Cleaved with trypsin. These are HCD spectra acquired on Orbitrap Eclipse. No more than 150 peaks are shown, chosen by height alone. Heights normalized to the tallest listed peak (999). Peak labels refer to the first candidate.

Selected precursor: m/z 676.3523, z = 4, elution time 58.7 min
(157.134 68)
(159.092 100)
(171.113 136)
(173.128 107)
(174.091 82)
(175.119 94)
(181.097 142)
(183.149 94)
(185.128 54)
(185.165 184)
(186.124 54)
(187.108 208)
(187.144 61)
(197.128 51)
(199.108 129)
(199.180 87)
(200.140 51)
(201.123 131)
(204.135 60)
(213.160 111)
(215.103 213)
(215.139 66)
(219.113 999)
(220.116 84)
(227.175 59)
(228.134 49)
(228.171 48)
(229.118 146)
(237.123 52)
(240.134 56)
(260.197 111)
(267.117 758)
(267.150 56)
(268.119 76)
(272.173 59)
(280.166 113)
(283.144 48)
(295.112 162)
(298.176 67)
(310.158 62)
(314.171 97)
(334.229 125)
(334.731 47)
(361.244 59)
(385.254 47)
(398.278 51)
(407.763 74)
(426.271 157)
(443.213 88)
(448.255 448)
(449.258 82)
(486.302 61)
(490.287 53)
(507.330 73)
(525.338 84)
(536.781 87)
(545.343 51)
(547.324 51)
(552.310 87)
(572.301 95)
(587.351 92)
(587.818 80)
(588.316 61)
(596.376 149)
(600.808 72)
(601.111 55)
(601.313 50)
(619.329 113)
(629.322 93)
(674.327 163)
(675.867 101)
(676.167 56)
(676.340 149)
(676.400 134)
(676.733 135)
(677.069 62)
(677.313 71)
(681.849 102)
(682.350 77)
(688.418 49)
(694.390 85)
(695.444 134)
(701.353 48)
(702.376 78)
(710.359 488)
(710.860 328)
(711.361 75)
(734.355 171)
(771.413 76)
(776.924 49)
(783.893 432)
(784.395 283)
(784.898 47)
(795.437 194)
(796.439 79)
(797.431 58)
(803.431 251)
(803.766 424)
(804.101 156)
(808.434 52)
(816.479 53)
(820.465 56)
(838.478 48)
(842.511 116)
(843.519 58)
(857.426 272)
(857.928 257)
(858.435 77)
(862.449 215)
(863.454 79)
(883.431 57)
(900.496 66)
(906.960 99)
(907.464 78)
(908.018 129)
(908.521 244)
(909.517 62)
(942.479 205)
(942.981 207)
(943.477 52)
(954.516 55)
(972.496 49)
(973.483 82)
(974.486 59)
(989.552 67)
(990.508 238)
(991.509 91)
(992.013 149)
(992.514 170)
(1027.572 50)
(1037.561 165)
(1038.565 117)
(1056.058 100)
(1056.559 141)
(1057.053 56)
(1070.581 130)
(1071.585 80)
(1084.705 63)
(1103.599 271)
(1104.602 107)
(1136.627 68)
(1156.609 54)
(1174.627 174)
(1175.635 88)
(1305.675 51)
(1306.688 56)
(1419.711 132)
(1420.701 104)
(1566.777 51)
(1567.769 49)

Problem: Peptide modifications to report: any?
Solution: No reportable modification.

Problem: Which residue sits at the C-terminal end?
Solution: It is lysine (K).

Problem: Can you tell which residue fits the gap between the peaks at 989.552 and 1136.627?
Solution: Taking the difference yields 147.075, in agreement with phenylalanine (F), residue mass 147.068.

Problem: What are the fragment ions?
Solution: 260.197 (y2), 361.244 (y3), 490.287 (y4), 619.329 (y5), 734.355 (y6), 862.449 (y7), 990.508 (y8), 1103.599 (y9), 1174.627 (y10), 587.818 (y10^2), 1305.675 (y11), 681.849 (y12^2), 1419.711 (y13), 710.359 (y13^2), 1566.777 (y14), 783.893 (y14^2), 857.426 (y15^2), 906.960 (y16^2), 942.479 (y17^2), 992.013 (y18^2), 1056.058 (y19^2), 803.431 (y22^3), 295.112 (b2), 989.552 (b9), 1136.627 (b10), 972.496 (y8-H2O), 973.483 (y8-NH3), 1156.609 (y10-H2O), 701.353 (y13-H2O^2), 267.117 (a2), 280.166 (internal PTV-H2O), 298.176 (internal PTV), 398.278 (internal VKVA), 426.271 (internal PTVK), 525.338 (internal PTVKV), 596.376 (internal PTVKVA), 268.119 (a2 iso1), 588.316 (y10^2 iso1), 682.350 (y12^2 iso1), 710.860 (y13^2 iso1), 711.361 (y13^2 iso2), 784.395 (y14^2 iso1), 784.898 (y14^2 iso2), 803.766 (y22^3 iso1), 804.101 (y22^3 iso2), 857.928 (y15^2 iso1), 858.435 (y15^2 iso2), 863.454 (y7 iso1), 907.464 (y16^2 iso1), 942.981 (y17^2 iso1), 943.477 (y17^2 iso2), 974.486 (y8-NH3 iso1), 991.509 (y8 iso1), 992.514 (y18^2 iso1), 1056.559 (y19^2 iso1), 1057.053 (y19^2 iso2), 1104.602 (y9 iso1), 1175.635 (y10 iso1), 1306.688 (y11 iso1), 1567.769 (y14 iso1)

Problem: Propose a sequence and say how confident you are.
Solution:
* YMPTVKVAVFFGGMAIQKDEETLK | firm
Probably co-isolated: DVVELTFVPFGK, charge 2, m/z 675.87; its peaks: 204.135 (y2), 215.103 (b2), 314.171 (b3), 443.213 (b4), 448.255 (y4), 547.324 (y5), 694.390 (y6), 795.437 (y7), 908.521 (y8), 1037.561 (y9)